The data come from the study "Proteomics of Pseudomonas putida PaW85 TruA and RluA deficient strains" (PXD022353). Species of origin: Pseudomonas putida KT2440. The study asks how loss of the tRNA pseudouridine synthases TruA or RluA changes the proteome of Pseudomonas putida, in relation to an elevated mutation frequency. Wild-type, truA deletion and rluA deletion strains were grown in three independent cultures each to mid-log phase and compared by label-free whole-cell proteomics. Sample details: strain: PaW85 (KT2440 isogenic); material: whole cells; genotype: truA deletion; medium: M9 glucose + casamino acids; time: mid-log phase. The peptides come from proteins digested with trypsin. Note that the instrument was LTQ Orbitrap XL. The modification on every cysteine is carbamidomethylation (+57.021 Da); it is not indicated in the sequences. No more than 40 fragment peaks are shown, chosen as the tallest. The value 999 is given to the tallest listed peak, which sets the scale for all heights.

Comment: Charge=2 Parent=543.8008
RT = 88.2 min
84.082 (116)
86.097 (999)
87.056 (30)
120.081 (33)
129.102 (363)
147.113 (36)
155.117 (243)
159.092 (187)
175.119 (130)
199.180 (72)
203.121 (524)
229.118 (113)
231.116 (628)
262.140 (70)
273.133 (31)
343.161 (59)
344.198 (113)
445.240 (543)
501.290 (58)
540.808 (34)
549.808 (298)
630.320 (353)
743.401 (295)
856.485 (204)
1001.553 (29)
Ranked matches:
1. VMIIGQPGSGK	0.99
PTMs: none
Formula: C47H83N13O14S
Monoisotopic mass: 1085.5903 Da
Backbone bonds with an ion: 5 of 10
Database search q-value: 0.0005
Protein: DNA topology modulation kinase FlaR (PP_2995, Q88IK4)
Residues: 4-14
Protein's organism: Pseudomonas putida
Neutral mass: 1085.587 Da
Annotated peaks: 147.113 y1+; 445.240 y5+; 630.320 y7+; 743.401 y8+; 856.485 y9+; 231.116 b2+; 344.198 b3+; 129.102 y1-H2O+; 203.121 a2+; 84.082 imm(K-NH3); 86.097 imm(L/I)